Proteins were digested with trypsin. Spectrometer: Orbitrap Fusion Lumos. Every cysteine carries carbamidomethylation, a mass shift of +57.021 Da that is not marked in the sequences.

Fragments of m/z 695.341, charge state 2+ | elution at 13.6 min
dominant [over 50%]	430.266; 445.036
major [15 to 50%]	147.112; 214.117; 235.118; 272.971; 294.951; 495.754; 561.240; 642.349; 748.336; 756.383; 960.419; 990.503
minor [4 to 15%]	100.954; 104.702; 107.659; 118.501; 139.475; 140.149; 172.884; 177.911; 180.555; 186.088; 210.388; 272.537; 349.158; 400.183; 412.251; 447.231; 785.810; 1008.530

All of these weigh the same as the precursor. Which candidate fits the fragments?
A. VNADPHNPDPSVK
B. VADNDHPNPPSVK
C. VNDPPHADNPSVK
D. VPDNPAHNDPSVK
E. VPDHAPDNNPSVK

The answer is A, VNADPHNPDPSVK.

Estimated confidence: 0.99
Fragment matches:
mz,ion
430.27,y4+
960.42,b9+
561.24,internal PHNPD
495.75,y9++
990.50,y9+
214.12,b2+
147.11,y1+
748.34,b7+
642.35,y6+
756.38,y7+
235.12,internal PH
447.23,y8++
412.25,y4-H2O+
400.18,b4+
186.09,internal NA